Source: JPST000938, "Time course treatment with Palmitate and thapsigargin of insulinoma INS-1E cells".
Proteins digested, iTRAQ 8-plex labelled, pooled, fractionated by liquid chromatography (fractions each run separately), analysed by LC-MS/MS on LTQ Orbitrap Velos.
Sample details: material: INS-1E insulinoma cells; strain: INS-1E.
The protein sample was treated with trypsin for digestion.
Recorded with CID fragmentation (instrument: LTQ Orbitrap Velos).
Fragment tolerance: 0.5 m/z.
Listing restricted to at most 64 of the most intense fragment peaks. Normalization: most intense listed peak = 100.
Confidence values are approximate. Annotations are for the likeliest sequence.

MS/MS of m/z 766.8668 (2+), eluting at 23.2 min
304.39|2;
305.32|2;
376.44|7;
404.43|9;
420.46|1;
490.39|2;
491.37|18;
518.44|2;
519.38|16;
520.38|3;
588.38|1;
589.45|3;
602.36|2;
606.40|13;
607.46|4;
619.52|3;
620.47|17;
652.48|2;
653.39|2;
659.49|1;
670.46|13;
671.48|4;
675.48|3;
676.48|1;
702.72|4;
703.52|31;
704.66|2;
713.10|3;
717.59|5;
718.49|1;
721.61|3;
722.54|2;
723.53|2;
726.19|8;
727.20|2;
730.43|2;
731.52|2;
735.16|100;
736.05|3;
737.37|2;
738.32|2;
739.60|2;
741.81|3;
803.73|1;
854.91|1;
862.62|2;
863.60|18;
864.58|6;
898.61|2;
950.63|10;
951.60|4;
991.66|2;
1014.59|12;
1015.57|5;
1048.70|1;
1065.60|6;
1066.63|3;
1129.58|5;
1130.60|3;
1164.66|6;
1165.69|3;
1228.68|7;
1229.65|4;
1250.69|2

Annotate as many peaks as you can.
491.37 a2 | 863.60 b5 | 620.47 b3 | 519.38 b2 | 670.46 y5 | 1014.59 y8 | 404.43 b1 | 376.44 a1 | 864.58 b5 isotope | 1129.58 y9 | 1015.57 y8 isotope | 671.48 y5 isotope | 1130.60 y9 isotope | 520.38 b2 isotope | 731.52 b4-NH3 | 653.39 y5-NH3 | 991.66 b6 | 1048.70 b7

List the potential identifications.
(itraq8)-VDTQDQGM(ox)YR
Conf.: 0.99
Lower-ranked matches: n/a

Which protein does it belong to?
Brefeldin A-inhibited guanine nucleotide-exchange protein 1 (Arfgef1, D4A631, Rattus norvegicus), residues 1660 to 1669 (shared; other genes: 1).